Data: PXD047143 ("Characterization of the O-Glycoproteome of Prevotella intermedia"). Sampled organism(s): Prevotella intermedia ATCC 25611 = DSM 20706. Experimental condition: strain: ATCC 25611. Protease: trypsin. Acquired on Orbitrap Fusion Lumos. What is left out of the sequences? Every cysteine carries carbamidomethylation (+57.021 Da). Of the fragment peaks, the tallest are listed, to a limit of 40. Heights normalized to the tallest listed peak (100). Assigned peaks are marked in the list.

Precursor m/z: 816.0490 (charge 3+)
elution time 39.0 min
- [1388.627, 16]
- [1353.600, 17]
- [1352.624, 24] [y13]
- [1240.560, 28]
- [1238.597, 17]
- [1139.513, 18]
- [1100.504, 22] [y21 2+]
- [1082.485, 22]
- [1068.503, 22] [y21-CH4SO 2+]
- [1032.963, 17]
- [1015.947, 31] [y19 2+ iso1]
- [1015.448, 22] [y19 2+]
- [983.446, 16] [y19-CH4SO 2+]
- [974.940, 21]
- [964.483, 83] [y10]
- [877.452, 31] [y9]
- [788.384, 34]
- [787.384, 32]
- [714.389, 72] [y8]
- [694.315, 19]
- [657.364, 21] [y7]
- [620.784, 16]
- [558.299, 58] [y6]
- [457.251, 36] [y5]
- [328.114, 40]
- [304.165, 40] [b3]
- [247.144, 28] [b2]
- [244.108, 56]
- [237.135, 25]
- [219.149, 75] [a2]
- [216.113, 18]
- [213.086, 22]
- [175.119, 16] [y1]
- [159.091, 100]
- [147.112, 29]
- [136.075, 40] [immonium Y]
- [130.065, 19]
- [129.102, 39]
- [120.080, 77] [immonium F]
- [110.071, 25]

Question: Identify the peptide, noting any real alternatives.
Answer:
1. FVGIGTM(+15.99)DEKDCISYGVTGPAGR | 99%

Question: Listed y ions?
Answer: y1, y5, y6, y7, y8, y9, y10, y13, y19 and y21.